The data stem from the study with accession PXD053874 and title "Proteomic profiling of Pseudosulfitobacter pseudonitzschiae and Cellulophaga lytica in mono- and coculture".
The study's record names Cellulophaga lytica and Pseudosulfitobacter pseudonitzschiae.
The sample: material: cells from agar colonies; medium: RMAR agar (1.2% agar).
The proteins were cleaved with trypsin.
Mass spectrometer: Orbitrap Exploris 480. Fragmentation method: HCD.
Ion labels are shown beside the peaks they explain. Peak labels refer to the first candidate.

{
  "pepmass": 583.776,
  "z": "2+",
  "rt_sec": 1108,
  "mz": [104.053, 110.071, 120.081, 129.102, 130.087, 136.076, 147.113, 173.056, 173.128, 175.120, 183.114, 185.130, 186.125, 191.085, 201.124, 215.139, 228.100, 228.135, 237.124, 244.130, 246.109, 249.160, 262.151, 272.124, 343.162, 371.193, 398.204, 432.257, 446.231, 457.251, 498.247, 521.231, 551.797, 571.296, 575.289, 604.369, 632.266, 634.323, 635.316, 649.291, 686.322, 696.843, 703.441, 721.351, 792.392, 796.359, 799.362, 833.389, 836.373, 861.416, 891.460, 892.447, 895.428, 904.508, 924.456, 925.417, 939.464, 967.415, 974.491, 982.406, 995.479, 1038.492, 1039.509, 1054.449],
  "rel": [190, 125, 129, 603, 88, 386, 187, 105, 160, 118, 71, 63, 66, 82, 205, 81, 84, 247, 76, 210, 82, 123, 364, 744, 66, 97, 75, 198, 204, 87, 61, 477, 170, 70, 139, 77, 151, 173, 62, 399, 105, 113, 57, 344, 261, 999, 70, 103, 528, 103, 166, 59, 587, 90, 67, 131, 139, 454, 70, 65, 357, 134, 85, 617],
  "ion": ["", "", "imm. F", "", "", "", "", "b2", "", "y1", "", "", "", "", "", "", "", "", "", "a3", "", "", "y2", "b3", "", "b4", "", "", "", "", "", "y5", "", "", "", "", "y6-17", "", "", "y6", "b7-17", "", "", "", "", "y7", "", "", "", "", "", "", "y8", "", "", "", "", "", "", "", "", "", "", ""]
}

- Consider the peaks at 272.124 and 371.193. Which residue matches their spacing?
  The distance between the peaks is 99.069, which fits the residue mass of valine (V), 99.068.

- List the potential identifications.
  DGVVFQGSDSR
P(correct): 99%

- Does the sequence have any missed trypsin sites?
  Count: 0.